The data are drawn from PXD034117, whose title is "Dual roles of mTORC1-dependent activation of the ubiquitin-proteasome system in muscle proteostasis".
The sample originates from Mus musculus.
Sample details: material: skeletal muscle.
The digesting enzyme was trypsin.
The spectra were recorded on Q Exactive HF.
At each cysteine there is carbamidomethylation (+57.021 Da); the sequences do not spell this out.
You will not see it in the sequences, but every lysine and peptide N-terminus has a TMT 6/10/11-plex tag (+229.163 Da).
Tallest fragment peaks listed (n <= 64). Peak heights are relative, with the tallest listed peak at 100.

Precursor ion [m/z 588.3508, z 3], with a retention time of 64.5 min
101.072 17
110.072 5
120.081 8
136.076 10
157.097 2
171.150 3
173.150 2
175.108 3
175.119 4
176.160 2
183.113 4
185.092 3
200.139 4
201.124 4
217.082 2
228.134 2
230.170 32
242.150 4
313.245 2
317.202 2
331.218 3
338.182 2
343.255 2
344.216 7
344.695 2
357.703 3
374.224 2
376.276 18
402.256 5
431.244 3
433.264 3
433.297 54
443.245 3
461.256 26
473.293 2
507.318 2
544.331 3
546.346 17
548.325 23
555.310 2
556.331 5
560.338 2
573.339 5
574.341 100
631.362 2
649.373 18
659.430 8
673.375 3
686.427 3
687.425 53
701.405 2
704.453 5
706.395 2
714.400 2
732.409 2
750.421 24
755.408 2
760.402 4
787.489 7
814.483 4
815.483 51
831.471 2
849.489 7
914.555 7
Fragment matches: immonium Q at 101.072 | int. SL-H2O at 183.113 | int. QV-CO at 200.139 | int. SL at 201.124 | int. TD at 217.082 | int. QV at 228.134 | tag ion at 230.170 | int. IQ at 242.150 | b_1+ at 317.202 | b_2+ at 374.224 | y_1+ at 376.276 | a_3+ at 433.264 | y_2+ at 433.297 | b_3-H2O+ at 443.245 | b_3+ at 461.256 | a_4+ at 546.346 | y_3+ at 548.325 | b_4-H2O+ at 556.331 | b_4+ at 574.341 | y_4-H2O+ at 631.362 | y_4+ at 649.373 | a_5+ at 659.430 | b_5+ at 687.425 | y_5-H2O+ at 732.409 | y_5+ at 750.421 | a_6+ at 787.489 | b_6+ at 815.483 | y_6-H2O+ at 831.471 | y_6+ at 849.489 | b_7+ at 914.555
Top hit: SGSLIQVVTTDGK
Assignment confidence: 0.99
Modified residues: only the fixed ones
Precursor error: +3.6 ppm
Explained intensity: 82%
Protein: Dihydropteridine reductase (Qdpr, Q8BVI4)
Position in protein: 221-233
Observed mass: 1762.031 Da
Peptide ends: one end was not made by the enzyme